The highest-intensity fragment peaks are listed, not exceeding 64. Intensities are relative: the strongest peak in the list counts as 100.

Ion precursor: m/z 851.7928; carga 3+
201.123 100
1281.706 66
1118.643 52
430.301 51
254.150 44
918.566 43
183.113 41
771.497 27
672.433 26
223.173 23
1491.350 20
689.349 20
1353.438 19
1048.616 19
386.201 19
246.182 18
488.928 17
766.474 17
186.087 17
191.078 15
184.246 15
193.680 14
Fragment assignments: 201.123 = b2; 1281.706 = y11; 1118.643 = y10; 430.301 = y4; 254.150 = b3-H2O; 918.566 = y8; 183.113 = b2-H2O; 771.497 = y7; 672.433 = y6; 386.201 = b4; 246.182 = y2; 186.087 = internal-AN
Rank 1: VTANLDMTKGQIYAEFVLEALVK (prob. 90%)
Formula: C116H189N27O35S
Calculated mass: 2552.3560 Da
Explained intensity: 74%
Bond coverage: 9 of 22
Taxon: Nitrososphaera viennensis

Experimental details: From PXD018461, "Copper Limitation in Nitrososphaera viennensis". Sampled organism(s): Nitrososphaera viennensis EN76. Experimental condition: strain: EN76; material: cells; treatment: copper limitation (TETA chelator); time: 13 days; extract: TRIzol protein extract. Enzymatic digestion was performed using trypsin. Source instrument: Q Exactive Plus. Fragment peaks have been charge-reduced to 1+ wherever their charge could be determined.